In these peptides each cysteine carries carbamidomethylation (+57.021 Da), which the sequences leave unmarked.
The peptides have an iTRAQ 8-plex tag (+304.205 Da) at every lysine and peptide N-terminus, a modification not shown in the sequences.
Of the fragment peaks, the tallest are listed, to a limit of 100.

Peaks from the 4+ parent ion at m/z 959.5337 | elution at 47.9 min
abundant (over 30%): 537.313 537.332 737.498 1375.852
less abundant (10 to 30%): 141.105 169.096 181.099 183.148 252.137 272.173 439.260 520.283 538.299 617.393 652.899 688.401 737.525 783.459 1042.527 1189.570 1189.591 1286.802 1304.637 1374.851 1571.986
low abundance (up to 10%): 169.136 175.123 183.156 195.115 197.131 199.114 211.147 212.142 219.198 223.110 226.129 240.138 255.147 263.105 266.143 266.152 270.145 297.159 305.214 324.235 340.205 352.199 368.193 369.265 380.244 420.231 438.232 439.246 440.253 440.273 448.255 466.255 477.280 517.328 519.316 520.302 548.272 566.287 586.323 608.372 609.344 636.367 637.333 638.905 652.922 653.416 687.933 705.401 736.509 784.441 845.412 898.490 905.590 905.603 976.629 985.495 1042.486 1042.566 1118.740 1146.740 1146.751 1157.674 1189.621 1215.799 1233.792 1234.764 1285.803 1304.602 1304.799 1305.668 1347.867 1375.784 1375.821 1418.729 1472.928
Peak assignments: y5 = 537.313; b9 = 1375.852; b11 = 1571.986; b1 = 737.525; y5-NH3 = 520.283; internal PTA-H2O = 252.137; b7(2+) = 617.393; y7 = 783.459; y10 = 1042.527; b8-H2O = 1286.802; y12 = 1304.637; y2 = 272.173; y11 = 1189.591; b10 = 1472.928; internal PTA = 270.145; b6 = 1146.740; y2-NH3 = 255.147; internal PAAGA = 368.193; b5(2+) = 517.328; b1(2+) = 369.265; y9 = 985.495; internal PPA = 266.152; tag ion = 305.214; internal PTAPA = 438.232; y8 = 898.490; internal PLLDF = 586.323; b8 = 1304.799; b4 = 976.629; b8(2+) = 652.922; b7 = 1233.792; b3 = 905.603
Sequence: KPAAGLSAAPVPTAPAAGAPLLDFGSDFVPPAPR
Posterior probability: 99%
Calculated monoisotopic mass: 3834.1294 Da | Mass error: -6.2 ppm | Share of listed intensity explained: 45% | Backbone bonds with an ion: 18 of 33 | Protein: Reticulon (RTN4, A0ABI7VS56) | Protein positions: 59-92 | Order taken from the database: P2-A3, P12-L22, F28-V29, P30-A32, P33-R34

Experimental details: Sample organism: Felis catus. Experimental condition: time: 7 days post-infection. The peptides come from proteins digested with trypsin. The measurements were made on TripleTOF 5600.